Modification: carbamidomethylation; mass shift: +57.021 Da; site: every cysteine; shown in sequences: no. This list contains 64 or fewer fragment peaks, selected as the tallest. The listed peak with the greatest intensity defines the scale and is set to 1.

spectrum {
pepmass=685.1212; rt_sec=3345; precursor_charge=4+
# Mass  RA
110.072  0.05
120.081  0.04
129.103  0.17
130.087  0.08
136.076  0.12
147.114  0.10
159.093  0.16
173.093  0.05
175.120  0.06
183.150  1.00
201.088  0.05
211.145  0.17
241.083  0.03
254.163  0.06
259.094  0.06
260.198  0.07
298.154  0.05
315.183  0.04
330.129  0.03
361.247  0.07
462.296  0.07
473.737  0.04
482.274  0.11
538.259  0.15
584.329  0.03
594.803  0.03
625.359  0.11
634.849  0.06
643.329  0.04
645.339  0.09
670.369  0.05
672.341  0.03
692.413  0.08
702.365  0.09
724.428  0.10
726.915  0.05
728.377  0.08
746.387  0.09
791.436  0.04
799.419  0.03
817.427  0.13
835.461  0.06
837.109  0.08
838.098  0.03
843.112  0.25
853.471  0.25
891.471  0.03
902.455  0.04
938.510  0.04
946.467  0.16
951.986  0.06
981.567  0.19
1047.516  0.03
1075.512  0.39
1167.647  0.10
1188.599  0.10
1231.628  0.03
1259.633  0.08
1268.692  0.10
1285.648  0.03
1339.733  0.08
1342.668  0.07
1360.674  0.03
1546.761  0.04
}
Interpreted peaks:
a2	183.150
y21^3	843.112
y7	853.471
y8	981.567
b2	211.145
y1-H2O	129.103
immonium W	159.093
immonium Y	136.076
internal PRVE	482.274
y5	625.359
y10	1268.692
y9	1167.647
y1	147.114
y6	724.428
internal PRVEY	645.339
internal PRVEYT	746.387
y11	1339.733
b6	692.413
y1-NH3	130.087
y4	462.296
y3	361.247
y2	260.198
y7-H2O	835.461
internal PR	254.163
internal EE	259.094
y10^2	634.849
internal AE	201.088
internal TA	173.093
y12^2	726.915
y11^2	670.369
b11^2	643.329
y13^2	791.436
internal WK	315.183
b8-H2O	938.510
internal EE-H2O	241.083
b11	1285.648
y9^2	584.329
y15^2	891.471
internal AEE	330.129
Rank 1: PIPRVEYTAEEIATWKEVYTTLK (near certain, 99%)
PTMs: none
Molecular formula: C127H197N29O38
Share of listed intensity explained: 69%
Protein: Tyrosine 3-monooxygenase (TH, P07101)
Residues: 249-271
Protein's organism: Homo sapiens
Measured neutral mass: 2736.456 Da

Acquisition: The sample comes from Homo sapiens. Peptides were fragmented with HCD.